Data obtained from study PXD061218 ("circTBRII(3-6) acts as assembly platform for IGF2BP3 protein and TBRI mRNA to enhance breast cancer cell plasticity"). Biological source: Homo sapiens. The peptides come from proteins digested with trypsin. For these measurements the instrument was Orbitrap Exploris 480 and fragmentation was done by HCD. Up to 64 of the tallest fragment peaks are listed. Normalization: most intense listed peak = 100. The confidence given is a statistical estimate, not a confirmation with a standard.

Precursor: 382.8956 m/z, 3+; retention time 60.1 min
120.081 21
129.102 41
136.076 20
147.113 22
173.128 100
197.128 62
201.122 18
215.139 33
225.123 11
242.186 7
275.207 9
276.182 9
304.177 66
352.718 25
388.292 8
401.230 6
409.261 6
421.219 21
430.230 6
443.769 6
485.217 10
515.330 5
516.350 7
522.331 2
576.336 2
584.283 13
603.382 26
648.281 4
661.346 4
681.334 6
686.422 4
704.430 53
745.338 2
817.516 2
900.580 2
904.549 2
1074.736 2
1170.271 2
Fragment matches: 129.102 is y1-H2O, 147.113 is y1, 215.139 is a2, 225.123 is b2-H2O, 275.207 is y2, 352.718 is y6²⁺, 388.292 is y3, 409.261 is y7²⁺, 430.230 is internal LTSQ, 443.769 is y8-H2O²⁺, 516.350 is y4, 603.382 is y5, 686.422 is y6-H2O, 704.430 is y6, 817.516 is y7, 904.549 is y8
Suggested sequence: ELSLTSQLKK 99%
Elemental formula: C50H91N13O17
Monoisotopic mass: 1145.6656 Da
Matched intensity: 41%
Residues whose order the peaks leave open: E1-L2